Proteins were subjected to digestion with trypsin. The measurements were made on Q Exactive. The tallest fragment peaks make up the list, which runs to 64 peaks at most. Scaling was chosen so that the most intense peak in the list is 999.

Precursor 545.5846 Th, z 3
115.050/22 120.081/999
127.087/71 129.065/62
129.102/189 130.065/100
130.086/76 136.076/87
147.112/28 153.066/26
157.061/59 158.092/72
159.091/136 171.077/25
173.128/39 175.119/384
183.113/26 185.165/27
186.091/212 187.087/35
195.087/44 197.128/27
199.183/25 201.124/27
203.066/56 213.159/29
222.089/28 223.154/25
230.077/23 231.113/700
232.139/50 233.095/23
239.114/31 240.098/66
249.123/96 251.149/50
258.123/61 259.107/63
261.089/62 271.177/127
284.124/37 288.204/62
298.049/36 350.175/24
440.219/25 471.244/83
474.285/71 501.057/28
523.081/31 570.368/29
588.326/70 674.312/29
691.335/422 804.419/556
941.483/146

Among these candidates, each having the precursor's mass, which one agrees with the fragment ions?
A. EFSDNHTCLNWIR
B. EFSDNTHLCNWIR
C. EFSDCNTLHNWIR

Answer: B

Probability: 0.99
Fragment assignments: 120.081 (Imm-F), 158.092 (y1-NH3), 159.091 (Imm-W), 175.119 (y1), 203.066 (SD internal), 223.154 (HL-CO internal), 230.077 (DN internal), 239.114 (TH internal), 249.123 (a2), 251.149 (HL internal), 259.107 (b2-H2O), 271.177 (y2-NH3), 288.204 (y2), 471.244 (y7²⁺), 474.285 (y3), 588.326 (y4), 674.312 (y5-NH3), 691.335 (y5), 804.419 (y6), 941.483 (y7)